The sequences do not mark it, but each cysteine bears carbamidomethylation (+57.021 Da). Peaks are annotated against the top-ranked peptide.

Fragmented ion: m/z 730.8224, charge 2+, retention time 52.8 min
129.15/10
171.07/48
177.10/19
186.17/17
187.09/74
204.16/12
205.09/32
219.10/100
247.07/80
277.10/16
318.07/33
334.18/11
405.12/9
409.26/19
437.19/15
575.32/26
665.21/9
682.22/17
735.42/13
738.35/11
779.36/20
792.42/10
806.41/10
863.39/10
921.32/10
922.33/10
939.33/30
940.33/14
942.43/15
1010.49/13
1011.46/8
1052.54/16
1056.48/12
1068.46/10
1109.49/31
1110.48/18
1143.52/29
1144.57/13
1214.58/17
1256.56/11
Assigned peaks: 205.09 -> y(2) +Q[Deamidated]G, 409.26 -> y(4) +GF, 779.36 -> y(7) +KEL, 942.43 -> y(8) +Y, 1056.48 -> y(9) +N, 1143.52 -> y(10) +S, 1214.58 -> y(11) +A, 247.07 -> b(2) +DM, 318.07 -> b(3) +A, 405.12 -> b(4) +S, 682.22 -> b(6) +NY, 939.33 -> b(8) +KE, 1052.54 -> b(9) +L, 1109.49 -> b(10) +G, 1256.56 -> b(11) +F, 187.09 -> y(2)-H2O, 334.18 -> y(3)-H2O, 665.21 -> b(6)-NH3, 792.42 -> b(7)-H2O, 921.32 -> b(8)-H2O, 922.33 -> b(8)-NH3, 219.10 -> a(2), 940.33 -> b(8) 13C, 1110.48 -> b(10) 13C, 1144.57 -> y(10) 13C
Ranking:
1. DMASNYKELGFQ[Deamidated]G - 90%
Formula: C63H93N15O23S
Calculated mass: 1459.6289 Da
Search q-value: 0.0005
Order not fixed by the main ion series: D1-M2, K7-E8, Q12-G13

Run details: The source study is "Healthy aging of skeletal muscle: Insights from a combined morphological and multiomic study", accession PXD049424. Organism: Homo sapiens. Recorded for this sample: material: skeletal muscle biopsy; clinical group: healthy (no neuromuscular disorder); extract: whole tissue protein lysate, tryptic digest. Peptides were generated by digestion with trypsin. The measurements used Orbitrap Fusion Lumos as the mass spectrometer and HCD for fragmentation. Expect fragment mass errors of up to 0.5 m/z.